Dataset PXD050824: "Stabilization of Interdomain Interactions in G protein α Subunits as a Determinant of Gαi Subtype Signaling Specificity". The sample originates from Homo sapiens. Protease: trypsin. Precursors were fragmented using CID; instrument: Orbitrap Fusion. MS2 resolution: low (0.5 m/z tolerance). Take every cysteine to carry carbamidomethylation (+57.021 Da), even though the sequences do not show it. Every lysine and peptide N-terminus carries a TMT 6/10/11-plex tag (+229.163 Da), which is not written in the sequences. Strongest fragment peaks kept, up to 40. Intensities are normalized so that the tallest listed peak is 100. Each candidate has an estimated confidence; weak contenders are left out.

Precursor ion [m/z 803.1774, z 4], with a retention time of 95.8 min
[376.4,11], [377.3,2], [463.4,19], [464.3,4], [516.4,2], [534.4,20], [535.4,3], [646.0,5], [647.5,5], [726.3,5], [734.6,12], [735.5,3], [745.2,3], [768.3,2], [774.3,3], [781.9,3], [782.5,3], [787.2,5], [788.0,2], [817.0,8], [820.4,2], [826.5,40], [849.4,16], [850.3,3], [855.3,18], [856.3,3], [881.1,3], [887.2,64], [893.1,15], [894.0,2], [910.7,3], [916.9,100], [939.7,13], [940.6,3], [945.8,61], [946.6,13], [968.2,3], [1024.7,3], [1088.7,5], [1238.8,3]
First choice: GHYEVTGSDDETGKLQGSGVSLASK
Certainty: very high
Lower-ranked matches: n/a
Chemical formula: C129[13C]12H228N33[15N]3O48; Precursor error: -0.5 ppm; Explained intensity: 87%; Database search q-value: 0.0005; Taxon: Homo sapiens; Order not shown by the fragments: G1-G13, G17-V20
Peak annotations: 916.9: b23^3; 887.2: y14-H2O^2 or b22-H2O^3; 945.8: b24^3; 826.5: b20^3; 534.4: y3; 463.4: y2; 855.3: b21^3; 849.4: b21-H2O^3; 893.1: b22^3; 939.7: b24-H2O^3; 734.6: y5; 376.4: y1; 817.0: y12^2; 1088.7: b16^2; 647.5: y4; 464.3: y2 M+1; 1024.7: b15^2; 535.4: y3 M+1; 735.5: y5 M+1; 968.2: b14^2; 516.4: y3-H2O; 377.3: y1 M+1